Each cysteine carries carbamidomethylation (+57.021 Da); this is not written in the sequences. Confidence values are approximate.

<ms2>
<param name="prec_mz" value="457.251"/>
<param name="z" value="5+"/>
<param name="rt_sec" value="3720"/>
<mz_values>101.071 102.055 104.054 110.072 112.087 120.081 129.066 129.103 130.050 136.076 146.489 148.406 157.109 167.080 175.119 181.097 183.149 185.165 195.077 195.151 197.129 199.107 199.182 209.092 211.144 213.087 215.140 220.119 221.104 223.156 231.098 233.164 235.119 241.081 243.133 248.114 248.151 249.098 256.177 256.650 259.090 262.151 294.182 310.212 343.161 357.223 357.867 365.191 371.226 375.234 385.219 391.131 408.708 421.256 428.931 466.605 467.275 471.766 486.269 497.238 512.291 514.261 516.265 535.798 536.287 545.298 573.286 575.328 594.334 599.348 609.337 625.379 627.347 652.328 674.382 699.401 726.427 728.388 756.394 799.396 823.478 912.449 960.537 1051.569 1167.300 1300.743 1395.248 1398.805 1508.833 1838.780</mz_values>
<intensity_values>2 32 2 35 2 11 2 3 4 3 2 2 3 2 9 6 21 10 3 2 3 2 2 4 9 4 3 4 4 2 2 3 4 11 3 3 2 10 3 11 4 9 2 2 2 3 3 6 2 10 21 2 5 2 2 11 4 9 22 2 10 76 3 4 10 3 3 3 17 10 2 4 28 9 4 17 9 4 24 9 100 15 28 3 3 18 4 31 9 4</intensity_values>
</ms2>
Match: RVEELEEPLVQHPTLHISR 99%
Elemental formula: C100H164N30O31
Share of listed intensity explained: 78%
Bond coverage: 16 of 18
Protein: Uncharacterized protein (CG2164, Q8IMJ2)
Position in protein: 655-673
Taxon: Drosophila melanogaster
Order not shown by the fragments: R1-V2, V10-Q11
Matched peaks:
y7: 823.48
b4: 514.26
imm H: 110.07
imm E: 102.06
b5: 627.35
y8: 960.54
b6: 756.39
a4: 486.27
b3: 385.22
internal-PL-CO: 183.15
y11: 1300.74
y12++: 699.40
y10++: 594.33
b2-NH3++: 120.08
y4++: 256.65
internal-EE-H2O: 241.08
y12+++: 466.61
y9-NH3++: 536.29
y3: 375.23
y4: 512.29
a5: 599.35
y2: 262.15
internal-PL: 211.14
y8-H2O++: 471.77
y6: 726.43
y13-H2O: 1508.83
y1: 175.12
internal-PT-H2O: 181.10
internal-VQH: 365.19
y5: 625.38
a6: 728.39
internal-HP: 235.12
internal-EE: 259.09
y9-H2O++: 535.80
internal-TL: 215.14
y1-H2O: 157.11
internal-EL: 243.13
internal-PLVQH: 575.33
a3: 357.22
b2: 256.18
internal-TL-H2O: 197.13
imm Q: 101.07
imm R-NH3: 112.09
b5-H2O: 609.34
internal-EE-CO: 231.10
b4-NH3: 497.24
internal-PT: 199.11
internal-PLV: 310.21

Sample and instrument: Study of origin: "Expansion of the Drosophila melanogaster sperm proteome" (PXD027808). The sample originates from Drosophila melanogaster. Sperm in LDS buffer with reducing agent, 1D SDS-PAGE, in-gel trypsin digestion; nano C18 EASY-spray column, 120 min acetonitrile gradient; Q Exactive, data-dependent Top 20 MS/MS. Experimental condition: strain: w1118; material: sperm from seminal vesicles; time: 7 days old; medium: cornmeal medium. The protein sample was treated with trypsin for digestion. Measurements were performed with Q Exactive as the instrument.